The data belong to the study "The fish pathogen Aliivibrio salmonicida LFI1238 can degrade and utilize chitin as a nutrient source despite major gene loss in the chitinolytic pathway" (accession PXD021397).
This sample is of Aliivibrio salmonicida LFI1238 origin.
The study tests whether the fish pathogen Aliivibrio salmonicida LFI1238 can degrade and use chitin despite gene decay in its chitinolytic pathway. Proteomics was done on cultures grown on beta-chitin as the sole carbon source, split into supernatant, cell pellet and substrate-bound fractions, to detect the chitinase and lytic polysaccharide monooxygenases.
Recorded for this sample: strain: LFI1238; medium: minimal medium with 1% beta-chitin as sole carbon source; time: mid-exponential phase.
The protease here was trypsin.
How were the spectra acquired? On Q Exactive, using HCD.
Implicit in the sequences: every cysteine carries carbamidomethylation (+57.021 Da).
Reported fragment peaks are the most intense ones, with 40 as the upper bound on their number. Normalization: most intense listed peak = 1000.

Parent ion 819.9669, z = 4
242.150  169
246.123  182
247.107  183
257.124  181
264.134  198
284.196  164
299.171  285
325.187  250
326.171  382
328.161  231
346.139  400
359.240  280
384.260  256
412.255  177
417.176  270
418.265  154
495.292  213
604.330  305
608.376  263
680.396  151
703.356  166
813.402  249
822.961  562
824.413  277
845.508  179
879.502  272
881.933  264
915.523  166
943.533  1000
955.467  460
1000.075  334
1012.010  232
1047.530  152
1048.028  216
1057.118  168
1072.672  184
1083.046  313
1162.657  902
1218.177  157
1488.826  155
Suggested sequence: GILGATIAQQPDLIGALGVETADKVLKGETVAK
Confidence: highly likely, 90%
Close rivals: none close
Mods: none
Calculated mass: 3275.8341 Da
Error: +1.4 ppm
Intensity explained: 60%
Bonds covered: 13 of 32
Protein match: Autoinducer 2-binding periplasmic protein LuxP (rbsB, B6EKG9)
Residues: 249-281
Taxon: Aliivibrio salmonicida
Observed mass: 3275.838 Da
Marked peaks:
  242.150 LGA internal
  257.124 QQ internal
  284.196 b3
  299.171 GALG internal
  326.171 PDL internal
  328.161 AQQ internal
  384.260 a5
  412.255 b5
  418.265 y4
  495.292 b6-H2O
  604.330 y6
  608.376 b7-H2O
  680.396 y13^2+
  822.961 y16^2+
  845.508 y8
  879.502 y17^2+
  943.533 y19^2+
  1000.075 y20^2+
  1072.672 y10
  1162.657 y23^2+
  1218.177 y24-NH3^2+
  1488.826 y14